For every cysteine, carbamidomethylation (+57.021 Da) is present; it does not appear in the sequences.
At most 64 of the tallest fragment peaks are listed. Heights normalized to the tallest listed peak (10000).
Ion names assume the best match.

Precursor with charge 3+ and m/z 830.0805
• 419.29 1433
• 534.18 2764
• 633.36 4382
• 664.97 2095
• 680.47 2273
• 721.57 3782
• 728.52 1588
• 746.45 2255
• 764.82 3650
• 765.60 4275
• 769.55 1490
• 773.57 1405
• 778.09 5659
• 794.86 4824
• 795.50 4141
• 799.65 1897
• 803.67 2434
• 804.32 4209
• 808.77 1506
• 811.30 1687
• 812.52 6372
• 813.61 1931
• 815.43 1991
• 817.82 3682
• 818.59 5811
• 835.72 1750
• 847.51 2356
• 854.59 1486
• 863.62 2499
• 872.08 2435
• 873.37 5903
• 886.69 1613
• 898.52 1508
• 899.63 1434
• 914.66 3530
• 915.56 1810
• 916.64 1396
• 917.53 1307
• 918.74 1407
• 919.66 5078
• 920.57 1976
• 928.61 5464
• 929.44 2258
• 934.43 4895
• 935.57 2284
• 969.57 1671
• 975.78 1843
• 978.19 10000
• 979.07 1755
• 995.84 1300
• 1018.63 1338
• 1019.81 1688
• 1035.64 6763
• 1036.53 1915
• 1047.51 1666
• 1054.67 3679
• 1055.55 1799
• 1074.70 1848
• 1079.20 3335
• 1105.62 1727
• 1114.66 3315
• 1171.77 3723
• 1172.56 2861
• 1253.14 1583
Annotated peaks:
| m/z | ion |
|---|---|
| 534.18 | y5 |
| 633.36 | y6 +V |
| 746.45 | y7 +L |
| 847.51 | y8 +T |
| 934.43 | y9 +S |
| 1047.51 | y10 +L |
| 1054.67 | b8 |
| 664.97 | b10 2+ +NC |
| 721.57 | b11 2+ +L |
| 778.09 | b12 2+ +L |
| 872.08 | b14 2+ +ST |
| 928.61 | b15 2+ +L |
| 978.19 | b16 2+ +V |
| 1079.20 | b18 2+ +DS |
| 1114.66 | b19 2+ +A |
| 1171.77 | b20 2+ +N |
| 1105.62 | b19-H2O 2+ |
| 419.29 | y4 or b3 |
| 1035.64 | y18 2+ or b17 2+ |
| 935.57 | y9 iso1 |
| 1055.55 | b8 iso1 |
What it could be:
1) M[+15.9949]RDFFEIVNCLLSTLVDSANK	near certain, 99%
Modified residues: oxidation on M1 | Molecular formula: C108H174N28O35S2 | Monoisotopic mass: 2487.2138 Da | Backbone bonds with an ion: 11 of 20 | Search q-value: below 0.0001 | Neutral mass: 2487.220 Da

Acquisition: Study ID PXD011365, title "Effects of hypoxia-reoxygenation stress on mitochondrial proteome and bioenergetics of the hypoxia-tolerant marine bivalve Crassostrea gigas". The analysed material came from Magallana gigas. Proteins were digested with trypsin. Low-resolution MS/MS; allow 0.5 m/z on fragment masses.